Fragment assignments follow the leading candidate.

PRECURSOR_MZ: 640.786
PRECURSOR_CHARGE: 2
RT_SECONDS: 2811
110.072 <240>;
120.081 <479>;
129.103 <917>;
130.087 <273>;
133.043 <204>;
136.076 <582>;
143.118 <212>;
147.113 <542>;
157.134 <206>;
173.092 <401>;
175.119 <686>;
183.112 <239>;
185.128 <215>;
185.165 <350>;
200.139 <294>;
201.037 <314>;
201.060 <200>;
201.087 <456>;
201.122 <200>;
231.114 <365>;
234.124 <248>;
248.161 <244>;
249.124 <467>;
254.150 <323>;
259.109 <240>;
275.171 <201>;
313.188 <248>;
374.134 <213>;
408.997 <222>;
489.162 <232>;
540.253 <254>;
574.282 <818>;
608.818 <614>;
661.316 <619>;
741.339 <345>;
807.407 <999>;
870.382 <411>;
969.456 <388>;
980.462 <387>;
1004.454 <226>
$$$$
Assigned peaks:
* 129.103 = y(1)-H2O+
* 574.282 = y(5)+
* 661.316 = y(6)+
* 147.113 = y(1)+
* 120.081 = immonium F
* 249.124 = a(2)+
* 130.087 = y(1)-NH3+
* 259.109 = b(2)-H2O+
* 489.162 = b(4)-H2O+
* 1004.454 = y(9)+
* 374.134 = b(3)-H2O+
* 275.171 = y(2)+
Proposed sequence: EFDDLSPSDQK (99%)
Monoisotopic mass: 1279.5568 Da; Matched intensity: 35%; Cleavages seen: 5 of 10; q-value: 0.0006; Organism: Tenebrio molitor; Residues whose order the peaks leave open: E1-F2, D3-L5, P7-D9

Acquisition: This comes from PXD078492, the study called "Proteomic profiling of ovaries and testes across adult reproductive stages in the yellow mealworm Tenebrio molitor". Derived from Tenebrio molitor. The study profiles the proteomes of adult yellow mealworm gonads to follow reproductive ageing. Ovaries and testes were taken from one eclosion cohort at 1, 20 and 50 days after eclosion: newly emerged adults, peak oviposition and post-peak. Experimental condition: material: ovary; time: 1 days post-eclosion. The protease used was trypsin. The peptide ions were fragmented by HCD; the mass spectrometer was Q Exactive HF.